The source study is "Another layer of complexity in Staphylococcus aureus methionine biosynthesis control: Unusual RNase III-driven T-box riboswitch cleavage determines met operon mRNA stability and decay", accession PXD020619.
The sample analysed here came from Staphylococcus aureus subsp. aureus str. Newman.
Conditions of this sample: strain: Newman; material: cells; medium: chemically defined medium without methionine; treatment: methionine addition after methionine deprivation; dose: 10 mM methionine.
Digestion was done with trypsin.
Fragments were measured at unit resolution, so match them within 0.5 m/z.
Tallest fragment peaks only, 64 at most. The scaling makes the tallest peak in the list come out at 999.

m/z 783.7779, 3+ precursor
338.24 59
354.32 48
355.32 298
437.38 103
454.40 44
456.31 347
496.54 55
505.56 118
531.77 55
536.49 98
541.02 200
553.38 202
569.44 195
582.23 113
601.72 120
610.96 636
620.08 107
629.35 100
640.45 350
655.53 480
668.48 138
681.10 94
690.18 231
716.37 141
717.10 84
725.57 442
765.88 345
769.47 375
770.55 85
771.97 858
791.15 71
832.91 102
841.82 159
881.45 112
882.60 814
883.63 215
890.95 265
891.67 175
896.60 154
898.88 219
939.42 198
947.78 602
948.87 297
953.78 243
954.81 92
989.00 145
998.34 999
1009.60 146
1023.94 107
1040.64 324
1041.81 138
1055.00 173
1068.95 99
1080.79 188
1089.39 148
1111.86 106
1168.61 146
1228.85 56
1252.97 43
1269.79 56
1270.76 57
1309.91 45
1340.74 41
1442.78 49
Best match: QIIVVDPMLATGASAIEAITSLK(+8) (prob. 0.99)
Formula: C98[13C]6H181N23[15N]2O33S; Backbone bonds with an ion: 16 of 22; Protein's organism: Staphylococcus aureus; Neutral mass: 2348.312 Da
Labelled peaks: 355.32 [y3 or b3] | 437.38 [b4-NH3] | 454.40 [b4] | 456.31 [y4] | 536.49 [b5-NH3] | 541.02 [b10^2+] | 553.38 [b5] | 569.44 [y5] | 610.96 [b12-H2O^2+] | 620.08 [b12^2+] | 640.45 [y6] | 655.53 [b13^2+] | 668.48 [b6] | 725.57 [b15-H2O^2+] | 769.47 [y7] | 770.55 [y7 M+1] | 791.15 [b16^2+] | 841.82 [y17^2+] | 882.60 [y8] | 883.63 [y8 M+1] | 890.95 [b18^2+] | 896.60 [b8] | 898.88 [y18^2+] | 947.78 [b19^2+] | 953.78 [y9] | 954.81 [y9 M+1] | 998.34 [y20^2+ or b20^2+] | 1009.60 [b9] | 1040.64 [y10] | 1055.00 [y21^2+] | 1080.79 [b10] | 1089.39 [b22-H2O^2+] | 1168.61 [y12] | 1269.79 [y13] | 1309.91 [b13] | 1340.74 [y14]